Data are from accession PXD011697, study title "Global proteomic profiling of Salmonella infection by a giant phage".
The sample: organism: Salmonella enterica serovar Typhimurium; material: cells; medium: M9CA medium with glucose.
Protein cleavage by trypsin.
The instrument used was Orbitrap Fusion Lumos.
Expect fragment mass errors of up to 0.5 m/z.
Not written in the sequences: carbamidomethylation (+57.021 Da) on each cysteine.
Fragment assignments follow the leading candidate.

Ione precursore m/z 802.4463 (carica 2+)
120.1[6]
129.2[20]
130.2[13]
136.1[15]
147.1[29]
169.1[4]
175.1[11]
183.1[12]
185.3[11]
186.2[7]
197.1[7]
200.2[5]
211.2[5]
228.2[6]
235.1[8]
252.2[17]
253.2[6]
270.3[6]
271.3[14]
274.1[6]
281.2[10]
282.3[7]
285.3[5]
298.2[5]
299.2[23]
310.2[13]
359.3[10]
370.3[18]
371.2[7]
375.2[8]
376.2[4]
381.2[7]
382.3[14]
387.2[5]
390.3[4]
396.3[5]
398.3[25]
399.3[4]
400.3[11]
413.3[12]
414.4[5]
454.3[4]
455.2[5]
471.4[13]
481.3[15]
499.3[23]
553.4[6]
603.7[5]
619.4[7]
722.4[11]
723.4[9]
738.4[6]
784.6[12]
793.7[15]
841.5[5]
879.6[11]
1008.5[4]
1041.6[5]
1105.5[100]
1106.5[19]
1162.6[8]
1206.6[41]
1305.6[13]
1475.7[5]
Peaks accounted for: y1 +R = 175.1 | y3 +AI = 359.3 | y5 +FI = 619.4 | y7 +ME = 879.6 | y8 +E = 1008.5 | y9 +P = 1105.5 | y9²⁺ = 553.4 | y10 +T = 1206.6 | y11 +V = 1305.6 | y13 +GI = 1475.7 | y13²⁺ = 738.4 | b3 +KGI = 299.2 | b4 +V = 398.3 | b5 +T = 499.3 | y2-H2O = 270.3 | y4-H2O = 454.3 | y4-NH3 = 455.2 | b2-NH3 = 169.1 | b3-H2O = 281.2 | b4-NH3 = 381.2 | b5-H2O = 481.3 | a4 = 370.3 | a5 = 471.4 | a3 or y2-NH3 = 271.3 | p-H2O²⁺ = 793.7 | Imm-F = 120.1 | b4+i = 399.3 | y9+i = 1106.5
Sequences that fit:
  KGIVTPEMEFIAIR 0.99
Mods: none
Chemical formula: C73H122N18O20S
Precursor error: -1.4 ppm
Share of listed intensity explained: 57%
Bonds covered: 9 of 13
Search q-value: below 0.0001
Order not shown by the fragments: G2-I3, M8-E9, F10-I11, A12-I13